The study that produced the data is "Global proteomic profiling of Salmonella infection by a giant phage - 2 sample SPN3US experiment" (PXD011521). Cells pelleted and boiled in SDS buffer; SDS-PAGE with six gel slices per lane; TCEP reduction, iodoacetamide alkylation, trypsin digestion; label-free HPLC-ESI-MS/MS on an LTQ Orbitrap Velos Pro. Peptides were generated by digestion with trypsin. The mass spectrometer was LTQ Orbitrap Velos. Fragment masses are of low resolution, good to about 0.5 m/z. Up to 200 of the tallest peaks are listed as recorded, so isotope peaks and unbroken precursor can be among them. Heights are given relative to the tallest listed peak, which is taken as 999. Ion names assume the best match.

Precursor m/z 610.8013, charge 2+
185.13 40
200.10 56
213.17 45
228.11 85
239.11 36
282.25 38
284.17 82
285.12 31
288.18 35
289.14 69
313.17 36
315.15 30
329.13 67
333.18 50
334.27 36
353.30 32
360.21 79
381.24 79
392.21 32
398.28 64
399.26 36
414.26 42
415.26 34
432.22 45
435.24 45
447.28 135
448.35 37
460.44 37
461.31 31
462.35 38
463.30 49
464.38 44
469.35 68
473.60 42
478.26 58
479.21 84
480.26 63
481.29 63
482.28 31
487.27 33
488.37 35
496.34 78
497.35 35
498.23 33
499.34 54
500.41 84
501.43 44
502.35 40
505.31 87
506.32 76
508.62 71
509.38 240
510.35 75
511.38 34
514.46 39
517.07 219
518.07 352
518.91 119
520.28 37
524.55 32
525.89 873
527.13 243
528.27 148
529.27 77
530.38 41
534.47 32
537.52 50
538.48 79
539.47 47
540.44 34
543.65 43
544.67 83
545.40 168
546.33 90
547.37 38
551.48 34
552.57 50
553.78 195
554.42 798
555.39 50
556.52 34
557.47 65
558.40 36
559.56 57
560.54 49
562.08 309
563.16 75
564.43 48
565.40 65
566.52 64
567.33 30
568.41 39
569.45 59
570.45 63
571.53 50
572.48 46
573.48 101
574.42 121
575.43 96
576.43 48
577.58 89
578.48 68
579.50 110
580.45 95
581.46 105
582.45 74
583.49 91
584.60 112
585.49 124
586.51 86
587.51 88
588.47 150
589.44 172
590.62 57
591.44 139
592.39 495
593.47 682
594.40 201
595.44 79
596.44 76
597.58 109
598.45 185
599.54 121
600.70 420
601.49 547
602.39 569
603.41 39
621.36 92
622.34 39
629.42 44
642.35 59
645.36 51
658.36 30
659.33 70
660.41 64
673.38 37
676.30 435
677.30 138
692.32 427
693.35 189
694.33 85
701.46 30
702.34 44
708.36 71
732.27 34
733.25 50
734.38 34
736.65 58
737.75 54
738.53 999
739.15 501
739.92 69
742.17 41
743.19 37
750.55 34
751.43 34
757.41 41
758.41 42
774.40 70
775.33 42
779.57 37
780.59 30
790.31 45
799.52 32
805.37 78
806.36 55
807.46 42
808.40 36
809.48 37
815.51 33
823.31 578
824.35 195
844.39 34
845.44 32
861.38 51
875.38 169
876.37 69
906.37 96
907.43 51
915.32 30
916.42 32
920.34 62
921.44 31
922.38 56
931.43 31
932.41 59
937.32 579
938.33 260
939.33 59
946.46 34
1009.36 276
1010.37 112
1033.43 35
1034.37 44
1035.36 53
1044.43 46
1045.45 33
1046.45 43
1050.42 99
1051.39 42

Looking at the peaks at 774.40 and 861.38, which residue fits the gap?
The match is serine (S): gap 86.98, residue mass 87.03.

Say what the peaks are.
y_2 289.14 | y_3 360.21 | y_4 447.28 | y_5 562.08 | y_6 676.30 | y_7 823.31 | y_8 937.32 | y_9 1050.42 | y_9²⁺ 525.89 | b_3 284.17 | b_4 398.28 | b_5 545.40 | b_7 774.40 | b_8 861.38 | b_9 932.41 | b_10 1046.45 | p-H2O²⁺ 601.49 | y_4+i 448.35 | y_5+i 563.16 | y_6+i 677.30 | b_7+i 775.33 | y_7+i 824.35 | y_8+i 938.33 | y_9+i 1051.39

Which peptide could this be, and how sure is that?
GIINFNDSANR
ID confidence: confident, 99%
Also possible: none

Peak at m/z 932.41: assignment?
At m/z 932.41: b_9, corresponding to the first 9 residues (GIINFNDSA), charge 1+.